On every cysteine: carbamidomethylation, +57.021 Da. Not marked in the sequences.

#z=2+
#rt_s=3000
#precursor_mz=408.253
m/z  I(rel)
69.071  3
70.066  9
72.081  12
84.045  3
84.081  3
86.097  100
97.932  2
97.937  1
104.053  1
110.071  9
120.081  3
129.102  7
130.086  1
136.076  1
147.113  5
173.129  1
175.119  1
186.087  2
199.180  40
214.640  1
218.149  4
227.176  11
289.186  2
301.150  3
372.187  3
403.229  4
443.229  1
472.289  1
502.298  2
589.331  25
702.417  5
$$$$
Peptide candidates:
- ILSVNAAK [99%]
Modifications: none; Share of listed intensity explained: 86%; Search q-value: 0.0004; Species: Nematostella vectensis
Fragment matches:
- 86.097: Imm-L/I
- 199.180: a2
- 589.331: y6
- 72.081: Imm-V
- 227.176: b2
- 129.102: y1-H2O
- 702.417: y7
- 147.113: y1
- 403.229: y4
- 218.149: y2
- 84.081: Imm-K-NH3
- 372.187: int. SVNA
- 301.150: int. SVN
- 289.186: y3
- 502.298: y5
- 186.087: int. NA
- 130.086: y1-NH3

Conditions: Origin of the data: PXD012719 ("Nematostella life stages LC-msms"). Sample origin: Nematostella vectensis. The peptides come from proteins digested with trypsin. Instrument used: Q Exactive. Fragmentation used: HCD.